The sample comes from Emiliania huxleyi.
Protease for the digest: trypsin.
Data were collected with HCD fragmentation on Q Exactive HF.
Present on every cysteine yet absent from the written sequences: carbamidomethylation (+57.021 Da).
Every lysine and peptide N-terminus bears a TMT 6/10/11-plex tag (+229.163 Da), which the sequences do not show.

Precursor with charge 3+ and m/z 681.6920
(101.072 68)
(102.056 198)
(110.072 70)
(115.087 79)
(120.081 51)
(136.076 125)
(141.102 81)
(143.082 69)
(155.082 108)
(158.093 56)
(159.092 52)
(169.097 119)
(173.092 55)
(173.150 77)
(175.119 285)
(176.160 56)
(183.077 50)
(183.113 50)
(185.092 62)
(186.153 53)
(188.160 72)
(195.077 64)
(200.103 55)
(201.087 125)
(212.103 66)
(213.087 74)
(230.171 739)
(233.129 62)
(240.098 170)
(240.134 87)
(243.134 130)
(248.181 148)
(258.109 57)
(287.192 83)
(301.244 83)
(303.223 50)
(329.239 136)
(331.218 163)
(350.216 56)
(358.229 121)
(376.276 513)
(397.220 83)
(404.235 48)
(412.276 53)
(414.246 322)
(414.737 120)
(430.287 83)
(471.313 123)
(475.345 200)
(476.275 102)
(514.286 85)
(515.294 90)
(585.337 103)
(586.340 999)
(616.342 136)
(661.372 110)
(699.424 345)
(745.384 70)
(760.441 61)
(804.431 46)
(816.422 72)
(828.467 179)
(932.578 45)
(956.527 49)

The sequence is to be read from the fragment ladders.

The neutral mass of the precursor (m/z 681.6920, 3+) is 2042.054 Da.

y-ion series, C-terminus onward, starting at 19.018 (water plus a proton):
y1 175.119: +156.101 = R
y? 414.246: +239.127 = a gap, left open
y? 515.294: +101.048 = T
y? 616.342: +101.048 = T
y? 745.384: +129.042 = E
y? 816.422: +71.038 = A
Delta (MH+ - last y): 1226.64 = a gap, left open

We read the b series from the N-terminus, starting from a proton (1.007):
b1 287.192: +286.185 = G with the terminal +229.16
b2 358.229: +71.037 = A
b3 471.313: +113.084 = L/I
b4 586.340: +115.027 = D
b5 699.424: +113.084 = L/I
b6 828.467: +129.043 = E
b7 956.527: +128.060 = Q

Across the two ladders, b 956.527 to the complement of y 816.422: 271.12 = a gap that fits D + R (order open)

Together the steps give GALDLEQ<gap 271.12>AETT<gap 239.127>R, with each open stretch written as its mass. Read L as L or I.

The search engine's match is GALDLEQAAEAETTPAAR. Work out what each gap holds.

Gap 271.12 -> AAE (271.117)
Gap 239.127 -> PAA (239.127)
Total: 2042.048 Da calculated, 2042.054 Da from the precursor.

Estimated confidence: confident, 99%
Identified fragments:
m/z 586.340: b4
m/z 230.171: tag ion
m/z 699.424: b5
m/z 414.246: y4
m/z 175.119: y1
m/z 102.056: imm E
m/z 828.467: b6
m/z 616.342: y6
m/z 471.313: b3
m/z 358.229: b2
m/z 515.294: y5
m/z 240.134: internal-PAA
m/z 287.192: b1
m/z 397.220: y4-NH3
m/z 816.422: y8
m/z 745.384: y7
m/z 101.072: imm Q
m/z 158.093: y1-NH3
m/z 956.527: b7